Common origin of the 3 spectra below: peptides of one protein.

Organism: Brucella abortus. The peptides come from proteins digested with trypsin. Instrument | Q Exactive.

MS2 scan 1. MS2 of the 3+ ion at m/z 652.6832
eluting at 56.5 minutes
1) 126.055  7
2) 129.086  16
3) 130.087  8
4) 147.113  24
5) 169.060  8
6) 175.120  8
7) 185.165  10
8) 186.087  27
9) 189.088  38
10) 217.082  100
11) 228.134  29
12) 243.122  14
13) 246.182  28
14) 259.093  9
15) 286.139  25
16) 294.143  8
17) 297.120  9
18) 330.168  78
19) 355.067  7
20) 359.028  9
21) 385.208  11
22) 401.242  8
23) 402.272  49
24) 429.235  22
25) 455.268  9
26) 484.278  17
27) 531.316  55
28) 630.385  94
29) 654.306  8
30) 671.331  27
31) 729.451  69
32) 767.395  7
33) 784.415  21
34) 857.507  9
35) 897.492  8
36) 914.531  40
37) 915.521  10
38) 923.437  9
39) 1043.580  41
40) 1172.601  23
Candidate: SEIVQNLEEGQVVEGVVK, 99%
Ions assigned: {"147.113": "y1", "246.182": "y2", "402.272": "y4", "531.316": "y5", "630.385": "y6", "729.451": "y7", "857.507": "y8", "914.531": "y9", "1043.580": "y10", "1172.601": "y11", "217.082": "b2", "330.168": "b3", "429.235": "b4", "671.331": "b6", "784.415": "b7", "130.087": "y1-17", "897.492": "y9-17", "654.306": "b6-17", "767.395": "b7-17", "189.088": "a2", "401.242": "a4", "186.087": "int. GQ", "228.134": "int. VQ", "259.093": "int. EE", "286.139": "int. VEG", "385.208": "int. VVEG"}

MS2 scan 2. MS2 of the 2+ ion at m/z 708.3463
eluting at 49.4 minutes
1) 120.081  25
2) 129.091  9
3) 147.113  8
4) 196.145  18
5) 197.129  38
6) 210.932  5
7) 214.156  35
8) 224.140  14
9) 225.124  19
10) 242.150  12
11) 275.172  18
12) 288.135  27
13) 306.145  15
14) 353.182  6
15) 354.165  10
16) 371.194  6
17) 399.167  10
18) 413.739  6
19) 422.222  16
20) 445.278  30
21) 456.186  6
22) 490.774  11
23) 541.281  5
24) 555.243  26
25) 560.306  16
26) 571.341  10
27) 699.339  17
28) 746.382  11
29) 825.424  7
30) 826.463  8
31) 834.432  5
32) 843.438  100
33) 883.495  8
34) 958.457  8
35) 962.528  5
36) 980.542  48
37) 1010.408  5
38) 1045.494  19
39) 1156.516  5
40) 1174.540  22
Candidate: QLESDPWDGIGAK, 99%
Ions assigned: {"147.113": "y1", "275.172": "y3", "445.278": "y5", "560.306": "y6", "746.382": "y7", "843.438": "y8", "422.222": "y8(2+)", "958.457": "y9", "1045.494": "y10", "1174.540": "y11", "242.150": "b2", "371.194": "b3", "825.424": "y8-18", "224.140": "b2-18", "225.124": "b2-17", "353.182": "b3-18", "354.165": "b3-17", "555.243": "b5-18", "214.156": "a2", "699.339": "prec-18(2+)", "399.167": "int. DPW", "456.186": "int. PWDG"}
Probable second peptide in the scan: ASFMPGPGTPVIDK, charge 2, m/z 708.87; its peaks: b3 306.145, y8 826.463, y9 883.495, y10 980.542

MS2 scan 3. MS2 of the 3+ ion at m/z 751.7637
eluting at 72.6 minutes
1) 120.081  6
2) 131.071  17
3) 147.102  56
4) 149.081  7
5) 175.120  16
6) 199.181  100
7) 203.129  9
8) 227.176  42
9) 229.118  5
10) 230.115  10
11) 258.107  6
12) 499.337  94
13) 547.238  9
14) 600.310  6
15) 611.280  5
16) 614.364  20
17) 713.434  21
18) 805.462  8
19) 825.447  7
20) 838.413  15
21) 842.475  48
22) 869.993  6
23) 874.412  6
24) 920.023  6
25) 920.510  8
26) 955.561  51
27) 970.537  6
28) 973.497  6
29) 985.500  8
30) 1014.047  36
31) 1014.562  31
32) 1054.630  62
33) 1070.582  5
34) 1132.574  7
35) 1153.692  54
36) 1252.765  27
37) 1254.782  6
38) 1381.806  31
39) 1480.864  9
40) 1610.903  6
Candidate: ILSTTQEVEVVVLEVDPVKR, 99%
Ions assigned: {"175.120": "y1", "499.337": "y4", "614.364": "y5", "713.434": "y6", "842.475": "y7", "955.561": "y8", "1054.630": "y9", "1153.692": "y10", "1252.765": "y11", "1381.806": "y12", "1480.864": "y13", "805.462": "y14(2+)", "920.023": "y16(2+)", "970.537": "y17(2+)", "1014.047": "y18(2+)", "227.176": "b2", "825.447": "y7-17", "199.181": "a2", "229.118": "int. EV", "230.115": "int. TQ", "258.107": "int. QE"}

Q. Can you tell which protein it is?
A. 30S ribosomal protein S1 (rpsA, Q57FY6).

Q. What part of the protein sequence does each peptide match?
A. SEIVQNLEEGQVVEGVVK (189-206), QLESDPWDGIGAK (267-279), ILSTTQEVEVVVLEVDPVKR (327-346).

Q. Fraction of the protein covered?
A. They cover 9% of the protein, 51 of its 566 residues.